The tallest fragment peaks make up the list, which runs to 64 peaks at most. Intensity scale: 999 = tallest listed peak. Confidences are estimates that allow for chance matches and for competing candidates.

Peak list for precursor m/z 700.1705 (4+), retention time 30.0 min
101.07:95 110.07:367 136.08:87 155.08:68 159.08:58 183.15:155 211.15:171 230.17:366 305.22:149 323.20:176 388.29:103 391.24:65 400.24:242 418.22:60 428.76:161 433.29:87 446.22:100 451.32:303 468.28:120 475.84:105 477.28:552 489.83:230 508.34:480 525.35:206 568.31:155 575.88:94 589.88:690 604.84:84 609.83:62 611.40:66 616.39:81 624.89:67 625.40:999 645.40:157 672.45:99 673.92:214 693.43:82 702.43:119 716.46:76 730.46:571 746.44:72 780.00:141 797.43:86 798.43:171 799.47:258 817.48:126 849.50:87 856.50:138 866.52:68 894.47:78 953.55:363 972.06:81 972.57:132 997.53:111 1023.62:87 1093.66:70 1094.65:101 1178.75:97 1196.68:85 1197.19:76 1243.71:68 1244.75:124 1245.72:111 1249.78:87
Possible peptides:
#1 [TMTpro]-K[TMTpro]AGLAEAPLVTGQPGPGHGK[TMTpro] (confident, 99%)
Modifications: a TMTpro tag on the N-terminus, a TMTpro tag on K1 and a TMTpro tag on K20 | Formula: C107[13C]21H212N28[15N]6O34 | Monoisotopic mass: 2796.6432 Da | Mass error: +3.5 ppm | Matched intensity: 66% | Bond coverage: 15 of 19 | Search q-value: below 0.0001 | From protein: Phosphatidylinositol 4-phosphate 5-kinase type-1 gamma (Pip5k1c, O70161) | Location: 37-56 | Stretches of unproven order: K1-G3, T11-Q13
Peak labels:
451.32,y1 +K[TMTpro]
508.34,y2 +G
645.40,y3 +H
323.20,y3++
702.43,y4 +G
400.24,y5++ +P
856.50,y6 +G
428.76,y6++
953.55,y7 +P
477.28,y7++
433.29,b3++ +[TMTpro]-K[TMTpro]AG
489.83,b4++ +L
525.35,b5++ +A
1178.75,b6 +E
589.88,b6++
1249.78,b7 +A
625.40,b7++
673.92,b8++ +P
730.46,b9++ +L
780.00,b10++ +V
616.39,b7-H2O++
155.08,PG internal
159.08,TG internal
183.15,PL-CO internal
211.15,PL internal
446.22,PGPGH internal
101.07,imm Q
110.07,imm H
305.22,tag ion

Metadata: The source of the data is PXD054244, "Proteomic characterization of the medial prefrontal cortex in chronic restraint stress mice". The sample was sourced from Mus musculus. Protease: trypsin. Acquired on Orbitrap Fusion Lumos.